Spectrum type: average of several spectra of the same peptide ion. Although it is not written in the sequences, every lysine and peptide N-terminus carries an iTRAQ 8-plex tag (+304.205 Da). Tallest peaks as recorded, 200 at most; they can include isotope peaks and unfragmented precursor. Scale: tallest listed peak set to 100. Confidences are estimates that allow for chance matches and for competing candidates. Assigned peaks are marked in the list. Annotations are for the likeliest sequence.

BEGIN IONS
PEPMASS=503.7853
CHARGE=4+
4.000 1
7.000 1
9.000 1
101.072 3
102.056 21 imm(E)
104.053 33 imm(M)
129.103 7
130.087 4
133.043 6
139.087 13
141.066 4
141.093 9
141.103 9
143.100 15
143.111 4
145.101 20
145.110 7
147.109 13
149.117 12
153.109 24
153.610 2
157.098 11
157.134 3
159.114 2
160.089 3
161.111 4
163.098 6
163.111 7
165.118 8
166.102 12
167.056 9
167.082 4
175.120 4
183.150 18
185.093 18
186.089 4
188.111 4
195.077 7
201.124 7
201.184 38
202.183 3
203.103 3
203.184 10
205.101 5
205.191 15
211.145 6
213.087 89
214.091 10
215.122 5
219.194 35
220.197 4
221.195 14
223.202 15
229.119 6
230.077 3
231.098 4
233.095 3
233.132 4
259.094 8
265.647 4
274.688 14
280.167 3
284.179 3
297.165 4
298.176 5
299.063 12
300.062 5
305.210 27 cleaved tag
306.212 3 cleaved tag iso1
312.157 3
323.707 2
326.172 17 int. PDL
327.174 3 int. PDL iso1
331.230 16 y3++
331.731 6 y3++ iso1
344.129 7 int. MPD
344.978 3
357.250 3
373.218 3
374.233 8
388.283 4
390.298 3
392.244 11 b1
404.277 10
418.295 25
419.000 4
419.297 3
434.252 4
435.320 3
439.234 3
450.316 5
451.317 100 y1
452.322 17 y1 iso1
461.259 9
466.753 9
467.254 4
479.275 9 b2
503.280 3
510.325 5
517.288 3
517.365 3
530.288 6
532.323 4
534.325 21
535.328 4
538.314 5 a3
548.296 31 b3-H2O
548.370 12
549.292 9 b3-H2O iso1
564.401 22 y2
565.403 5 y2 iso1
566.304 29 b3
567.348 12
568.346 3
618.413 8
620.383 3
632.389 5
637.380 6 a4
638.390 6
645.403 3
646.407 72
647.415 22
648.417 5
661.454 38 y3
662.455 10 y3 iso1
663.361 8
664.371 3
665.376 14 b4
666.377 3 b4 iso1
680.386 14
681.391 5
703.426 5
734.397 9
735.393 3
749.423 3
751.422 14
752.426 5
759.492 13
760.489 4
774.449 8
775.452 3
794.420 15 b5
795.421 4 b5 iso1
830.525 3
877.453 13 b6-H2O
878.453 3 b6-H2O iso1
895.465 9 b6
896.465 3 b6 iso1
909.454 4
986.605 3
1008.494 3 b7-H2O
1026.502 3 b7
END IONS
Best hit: SSSVETMPDLPLK (99%)
Explained intensity: 33%; Protein match: Phosphoenolpyruvate synthase (ppsA, P23538); Stretches of unproven order: P8-L10

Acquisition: Biological source: Escherichia coli. The fragments were produced by HCD.